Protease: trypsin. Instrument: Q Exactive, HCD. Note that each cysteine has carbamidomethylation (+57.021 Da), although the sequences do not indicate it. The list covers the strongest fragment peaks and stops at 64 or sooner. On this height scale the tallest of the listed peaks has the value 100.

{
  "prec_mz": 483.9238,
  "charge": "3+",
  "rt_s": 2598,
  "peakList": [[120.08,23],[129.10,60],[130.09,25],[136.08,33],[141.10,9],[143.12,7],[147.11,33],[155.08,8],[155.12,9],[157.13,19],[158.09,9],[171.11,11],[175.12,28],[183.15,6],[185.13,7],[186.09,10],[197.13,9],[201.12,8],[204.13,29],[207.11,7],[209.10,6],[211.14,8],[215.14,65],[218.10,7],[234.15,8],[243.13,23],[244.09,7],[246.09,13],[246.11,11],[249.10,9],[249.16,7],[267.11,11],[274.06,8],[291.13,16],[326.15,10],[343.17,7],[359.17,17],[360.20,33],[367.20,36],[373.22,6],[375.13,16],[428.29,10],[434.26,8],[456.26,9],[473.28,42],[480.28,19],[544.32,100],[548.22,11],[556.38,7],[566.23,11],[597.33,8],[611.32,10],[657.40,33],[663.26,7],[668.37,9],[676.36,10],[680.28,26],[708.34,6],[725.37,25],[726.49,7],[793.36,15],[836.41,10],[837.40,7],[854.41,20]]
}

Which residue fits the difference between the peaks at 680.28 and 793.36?
Between the peaks lies a gap of 113.08, matching leucine or isoleucine (L/I), for which the residue mass is 113.08.

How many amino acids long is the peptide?
13 residues long.

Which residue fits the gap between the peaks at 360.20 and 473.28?
The step is 113.08; leucine or isoleucine (L/I) has residue mass 113.08 and matches it.

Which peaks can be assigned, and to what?
y1 +R 175.12
y3 +GQ 360.20
y4 +I 473.28
y5 +A 544.32
y6 +L 657.40
b2 +EH 267.11
b5 +NNA 566.23
b6 +N 680.28
b7 +I 793.36
y1-NH3 158.09
y3-NH3 343.17
y4-NH3 456.26
y8-NH3++ 434.26
b2-H2O 249.10
b5-H2O 548.22

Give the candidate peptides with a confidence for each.
- EHNNANILAIGQR | very high

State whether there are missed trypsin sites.
None were missed.

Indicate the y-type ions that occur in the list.
y1, y3, y4, y5 and y6.